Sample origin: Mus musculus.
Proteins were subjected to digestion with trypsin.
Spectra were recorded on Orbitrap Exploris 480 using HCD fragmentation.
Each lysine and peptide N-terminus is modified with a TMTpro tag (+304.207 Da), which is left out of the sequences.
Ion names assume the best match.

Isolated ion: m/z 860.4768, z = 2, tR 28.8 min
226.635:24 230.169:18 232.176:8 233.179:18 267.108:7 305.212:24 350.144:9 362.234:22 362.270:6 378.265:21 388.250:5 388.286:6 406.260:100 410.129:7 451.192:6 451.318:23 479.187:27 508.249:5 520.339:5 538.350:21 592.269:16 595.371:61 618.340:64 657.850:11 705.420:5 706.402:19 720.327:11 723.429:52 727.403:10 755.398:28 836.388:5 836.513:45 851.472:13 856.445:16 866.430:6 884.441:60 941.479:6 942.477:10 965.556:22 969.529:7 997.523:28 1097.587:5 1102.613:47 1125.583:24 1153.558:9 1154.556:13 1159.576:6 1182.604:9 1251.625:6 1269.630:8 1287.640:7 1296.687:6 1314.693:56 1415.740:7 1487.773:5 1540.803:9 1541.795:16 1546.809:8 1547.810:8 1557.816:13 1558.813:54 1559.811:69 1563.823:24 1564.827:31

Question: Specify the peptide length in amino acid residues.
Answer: The peptide is 10 residues long.

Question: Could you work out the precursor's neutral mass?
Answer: It comes to 1718.939 Da, via (m/z − 1.00728) × 2.

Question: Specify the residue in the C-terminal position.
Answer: That is lysine (K).

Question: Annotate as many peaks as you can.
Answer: y1 +K at 451.32, y2 +S at 538.35, y3 +G at 595.37, y4 +Q at 723.43, y5 +I at 836.51, y6 +E at 965.56, y7 +H at 1102.61, y9 +PD at 1314.69, y9²⁺ at 657.85, b1 +T at 406.26, b3 +PD at 618.34, b4 +H at 755.40, b5 +E at 884.44, b6 +I at 997.52, b7 +Q at 1125.58, b8 +G at 1182.60, b9 +S at 1269.63, y2-H2O at 520.34, y4-H2O at 705.42, y4-NH3 at 706.40, y9-H2O at 1296.69, b5-H2O at 866.43, b9-H2O at 1251.63, a1 at 378.27, a4 at 727.40, a5 at 856.45, a6 at 969.53, a7 at 1097.59, p-H2O²⁺ at 851.47, internal-HE at 267.11, internal-PDH at 350.14, internal-PDHE at 479.19, internal-HEIQ at 508.25, internal-PDHEI at 592.27, internal-PDHEIQ at 720.33, whole tag at 305.21

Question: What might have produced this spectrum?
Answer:
  TPDHEIQGSK, probability 99%

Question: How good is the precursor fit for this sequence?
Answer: The expected m/z is 860.4797, making the error -3.4 ppm.

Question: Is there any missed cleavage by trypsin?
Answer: None.

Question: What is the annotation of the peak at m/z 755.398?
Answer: m/z 755.398: b4, the first 4 residues (TPDH), charge 1+.

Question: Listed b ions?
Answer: b1, b3, b4, b5, b6, b7, b8 and b9.